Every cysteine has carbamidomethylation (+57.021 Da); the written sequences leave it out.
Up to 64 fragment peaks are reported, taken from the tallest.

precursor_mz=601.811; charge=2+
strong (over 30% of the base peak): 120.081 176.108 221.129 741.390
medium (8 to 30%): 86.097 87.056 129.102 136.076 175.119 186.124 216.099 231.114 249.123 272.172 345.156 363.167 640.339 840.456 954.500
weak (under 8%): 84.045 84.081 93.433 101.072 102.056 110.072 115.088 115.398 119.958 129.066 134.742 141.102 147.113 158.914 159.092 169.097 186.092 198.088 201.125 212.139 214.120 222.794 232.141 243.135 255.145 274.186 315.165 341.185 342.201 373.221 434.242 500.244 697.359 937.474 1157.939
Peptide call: FTNVTN(-nh3)GITPR
Estimated confidence: 0.70
Not ruled out: none found
Ion assignments: immonium F (120.081), y7 (741.390), a2 (221.129), y9 (954.500), immonium N (87.056), internal NV-CO (186.124), immonium L/I (86.097), y8 (840.456), b2-H2O (231.114), b2 (249.123), b3-H2O (345.156), internal TN (216.099), b3 (363.167), y2 (272.172), y6 (640.339), y1 (175.119), y2-NH3 (255.145), y3 (373.221), internal NV (214.120), internal TN-H2O (198.088), y9-NH3 (937.474), internal TNV (315.165), internal VT (201.125)

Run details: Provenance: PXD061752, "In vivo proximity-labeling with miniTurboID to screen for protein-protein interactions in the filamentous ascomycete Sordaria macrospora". Origin (species): Sordaria macrospora. Digestion was done with trypsin. Run on Q Exactive HF. Where isotope peaks gave a fragment's charge, it was converted to its singly charged m/z.